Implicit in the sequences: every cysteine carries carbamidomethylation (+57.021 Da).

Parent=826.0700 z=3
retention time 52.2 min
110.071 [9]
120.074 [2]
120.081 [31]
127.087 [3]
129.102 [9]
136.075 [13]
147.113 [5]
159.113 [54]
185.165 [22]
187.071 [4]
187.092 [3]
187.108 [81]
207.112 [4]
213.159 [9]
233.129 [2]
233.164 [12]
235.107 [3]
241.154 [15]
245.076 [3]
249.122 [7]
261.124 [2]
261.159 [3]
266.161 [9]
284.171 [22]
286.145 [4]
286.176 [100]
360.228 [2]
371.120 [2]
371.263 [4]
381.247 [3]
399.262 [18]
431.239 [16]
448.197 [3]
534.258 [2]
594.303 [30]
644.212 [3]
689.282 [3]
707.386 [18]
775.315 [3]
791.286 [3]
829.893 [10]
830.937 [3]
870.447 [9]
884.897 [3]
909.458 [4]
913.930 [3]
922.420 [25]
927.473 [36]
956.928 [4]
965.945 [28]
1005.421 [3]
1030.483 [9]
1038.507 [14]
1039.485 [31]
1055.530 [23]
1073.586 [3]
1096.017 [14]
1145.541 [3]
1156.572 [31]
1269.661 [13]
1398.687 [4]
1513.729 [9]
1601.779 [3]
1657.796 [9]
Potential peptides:
1) SVVIFSGEGSDELTQGYIYFHK (prob. 0.99)
Modified residues: none
Chemical formula: C114H166N26O36
Mass error: -3.1 ppm
Share of listed intensity explained: 89%
Protein match: Asparagine synthetase [glutamine-hydrolyzing] (ASNS, P08243)
Order not shown by the fragments: S1-V2, G7-E8, G9-S10, D11-E12
Explained peaks:
147.113,y1
284.171,y2
431.239,y3
594.303,y4
707.386,y5
870.447,y6
927.473,y7
1055.530,y8
1156.572,y9
1269.661,y10
1513.729,y12
1657.796,y14
922.420,y16(2+)
965.945,y17(2+)
1039.485,y18(2+)
1096.017,y19(2+)
1145.541,y20(2+)
187.108,b2
286.176,b3
399.262,b4
129.102,y1-H2O
266.161,y2-H2O
1038.507,y8-NH3
956.928,y17-H2O(2+)
1030.483,y18-H2O(2+)
381.247,b4-H2O
159.113,a2
371.263,a4
185.165,int(VI-CO)
187.071,int(GE)
207.112,int(FS-CO)
213.159,int(VI)
233.164,int(IF-CO)
235.107,int(FS)
245.076,int(DE)
261.159,int(IF)
360.228,int(VIF)
448.197,int(YFH)
110.071,imm H
120.081,imm F
136.075,imm Y

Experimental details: Source species: Homo sapiens. Fragmentation | HCD.